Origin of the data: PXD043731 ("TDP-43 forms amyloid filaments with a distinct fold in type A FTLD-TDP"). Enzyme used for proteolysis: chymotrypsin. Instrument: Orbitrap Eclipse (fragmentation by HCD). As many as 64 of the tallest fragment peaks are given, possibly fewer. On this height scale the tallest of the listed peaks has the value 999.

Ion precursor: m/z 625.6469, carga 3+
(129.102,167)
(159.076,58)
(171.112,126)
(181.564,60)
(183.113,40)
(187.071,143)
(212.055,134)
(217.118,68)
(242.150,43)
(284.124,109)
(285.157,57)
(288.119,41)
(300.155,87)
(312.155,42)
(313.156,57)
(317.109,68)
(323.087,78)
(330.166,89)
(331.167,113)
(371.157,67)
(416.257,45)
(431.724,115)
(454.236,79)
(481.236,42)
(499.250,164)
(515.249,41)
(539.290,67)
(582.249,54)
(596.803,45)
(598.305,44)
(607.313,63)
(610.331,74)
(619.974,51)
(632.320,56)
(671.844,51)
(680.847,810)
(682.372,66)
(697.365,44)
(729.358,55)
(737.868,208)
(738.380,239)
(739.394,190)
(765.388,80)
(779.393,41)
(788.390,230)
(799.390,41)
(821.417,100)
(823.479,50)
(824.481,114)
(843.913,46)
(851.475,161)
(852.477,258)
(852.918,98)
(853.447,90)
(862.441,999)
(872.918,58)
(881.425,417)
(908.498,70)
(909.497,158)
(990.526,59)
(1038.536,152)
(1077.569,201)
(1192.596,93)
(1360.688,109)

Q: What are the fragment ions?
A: 607.313: y5, 765.388: y7 +GT, 862.441: y8 +P, 431.724: y8²⁺, 990.526: y9 +K, 1077.569: y10 +S, 539.290: y10²⁺, 1192.596: y11 +D, 596.803: y11²⁺, 632.320: y12²⁺ +A, 1360.688: y13 +P, 680.847: y13²⁺, 737.868: y14²⁺ +N, 788.390: y15²⁺ +T, 852.918: y16²⁺ +E, 881.425: y17²⁺ +G, 171.112: b2 +LG, 300.155: b3 +E, 515.249: b5 +TN, 671.844: y13-H2O²⁺, 729.358: y14-NH3²⁺, 779.393: y15-H2O²⁺, 843.913: y16-H2O²⁺, 872.918: y17-NH3²⁺, 619.974: precursor-NH3³⁺, 159.076: internal-GT, 187.071: internal-GE, 284.124: internal-PAD, 288.119: internal-GET, 371.157: internal-PADS, 499.250: internal-PADSK

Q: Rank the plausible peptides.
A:
#1 LGETNPADSKPGTIRGDF: 0.99

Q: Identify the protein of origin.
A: Putative nucleoside diphosphate kinase (NME2P1, O60361), residues 76 to 93 (other genes whose proteins hold it: 2).